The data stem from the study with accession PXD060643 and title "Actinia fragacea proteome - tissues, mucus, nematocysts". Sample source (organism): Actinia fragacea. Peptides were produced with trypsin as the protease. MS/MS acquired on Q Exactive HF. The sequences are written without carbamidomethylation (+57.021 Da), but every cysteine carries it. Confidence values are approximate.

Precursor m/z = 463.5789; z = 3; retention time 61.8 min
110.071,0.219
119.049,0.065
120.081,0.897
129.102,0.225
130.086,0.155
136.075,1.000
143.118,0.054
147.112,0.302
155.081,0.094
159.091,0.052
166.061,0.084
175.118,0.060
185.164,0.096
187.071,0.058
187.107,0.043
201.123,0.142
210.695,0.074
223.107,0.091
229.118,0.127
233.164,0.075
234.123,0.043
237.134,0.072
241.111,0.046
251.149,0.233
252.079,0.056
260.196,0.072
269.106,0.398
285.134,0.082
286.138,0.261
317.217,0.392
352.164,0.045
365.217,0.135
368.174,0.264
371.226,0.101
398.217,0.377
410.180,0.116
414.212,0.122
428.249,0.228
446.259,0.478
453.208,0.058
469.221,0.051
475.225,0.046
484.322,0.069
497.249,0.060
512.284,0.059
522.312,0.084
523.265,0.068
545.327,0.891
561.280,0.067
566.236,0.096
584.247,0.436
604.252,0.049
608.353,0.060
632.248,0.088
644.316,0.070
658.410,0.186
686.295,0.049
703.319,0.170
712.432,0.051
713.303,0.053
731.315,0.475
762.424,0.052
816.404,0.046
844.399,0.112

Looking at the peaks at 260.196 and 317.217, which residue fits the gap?
The spacing of 57.021 matches glycine (G), whose residue mass is 57.021.

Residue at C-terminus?
K, that is, lysine.

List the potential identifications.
{"MHVTDFLVEGLK": 0.99}

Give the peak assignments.
- y1, 147.112
- y2, 260.196
- y3, 317.217
- y4, 446.259
- y5, 545.327
- y6, 658.410
- b2, 269.106
- b3, 368.174
- b4, 469.221
- b5, 584.247
- b6, 731.315
- b7, 844.399
- y1-H2O, 129.102
- y1-NH3, 130.086
- y4-H2O, 428.249
- b5-H2O, 566.236
- b6-H2O, 713.303
- a2, 241.111
- a6, 703.319
- a7, 816.404
- internal EG, 187.071
- internal VT, 201.123
- internal VE, 229.118
- internal HV, 237.134
- internal VEG, 286.138
- internal HVTD, 453.208
- imm. H, 110.071
- imm. F, 120.081

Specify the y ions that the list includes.
y1, y2, y3, y4, y5 and y6.

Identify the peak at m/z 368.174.
The ion at m/z 368.174 is b3, corresponding to the first 3 residues (MHV), charge 1+.